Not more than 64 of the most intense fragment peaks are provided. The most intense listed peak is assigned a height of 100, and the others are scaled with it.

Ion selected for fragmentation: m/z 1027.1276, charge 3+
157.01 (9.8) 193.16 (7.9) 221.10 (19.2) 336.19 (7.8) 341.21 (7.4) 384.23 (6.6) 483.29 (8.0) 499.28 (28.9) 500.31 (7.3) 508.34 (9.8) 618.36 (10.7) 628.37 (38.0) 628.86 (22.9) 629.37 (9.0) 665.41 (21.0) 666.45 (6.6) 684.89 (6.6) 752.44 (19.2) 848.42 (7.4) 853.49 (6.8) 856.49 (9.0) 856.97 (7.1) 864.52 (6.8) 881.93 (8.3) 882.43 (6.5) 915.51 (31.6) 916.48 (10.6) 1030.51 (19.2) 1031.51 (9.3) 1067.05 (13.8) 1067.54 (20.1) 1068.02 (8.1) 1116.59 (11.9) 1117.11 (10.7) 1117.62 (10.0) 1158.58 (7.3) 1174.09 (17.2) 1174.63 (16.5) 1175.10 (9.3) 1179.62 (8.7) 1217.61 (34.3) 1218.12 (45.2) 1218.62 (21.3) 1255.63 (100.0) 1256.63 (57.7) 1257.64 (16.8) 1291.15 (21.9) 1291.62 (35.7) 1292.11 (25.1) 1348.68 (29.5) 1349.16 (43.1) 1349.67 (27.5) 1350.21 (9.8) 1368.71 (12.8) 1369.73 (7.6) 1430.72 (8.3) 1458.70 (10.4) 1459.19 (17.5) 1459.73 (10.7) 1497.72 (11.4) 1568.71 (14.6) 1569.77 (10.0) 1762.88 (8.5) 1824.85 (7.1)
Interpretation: YGYDFSDVEQIGHAELPQDYSPEYTR, 99%
Modifications: none
Calculated mass: 3078.3519 Da
Mass error: +2.9 ppm
Protein: Aldo/keto reductase (Nmar_0514, A9A1Z7)
Order not fixed by the main ion series: E9-I11, P22-R26
Identified fragments: 1255.63 (y10) | 628.37 (y10^2 or b5-18) | 1217.61 (y21^2) | 915.51 (y7) | 1348.68 (y23^2) | 499.28 (b4) | 1291.15 (y22^2) | 665.41 (y5) | 1030.51 (y8) | 221.10 (b2) | 752.44 (y6) | 1174.09 (y20^2) | 1568.71 (y13) | 1067.05 (y18^2) | 1368.71 (y11) | 1116.59 (y19^2) | 1497.72 (y12) | 618.36 (a5) | 916.48 (y7+i) | 1458.70 (y25^2) | 1569.77 (y13+i) | 1031.51 (y8+i) | 856.49 (b15^2) | 1762.88 (y15) | 881.93 (y15^2) | 193.16 (a2) | 1369.73 (y11+i) | 848.42 (b7) | 1158.58 (y9) | 500.31 (b4+i) | 1824.85 (b16) | 853.49 (y14^2) | 684.89 (y11^2) | 384.23 (b3) | 666.45 (y5+i)

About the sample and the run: This sample is of Nitrosopumilus maritimus SCM1 origin. Sample conditions: strain: SCM1; material: whole cells; medium: trace metal clean medium with 1 mM ammonia. The protease here was trypsin. Data were collected on Orbitrap Fusion. Low-resolution MS/MS; allow 0.5 m/z on fragment masses.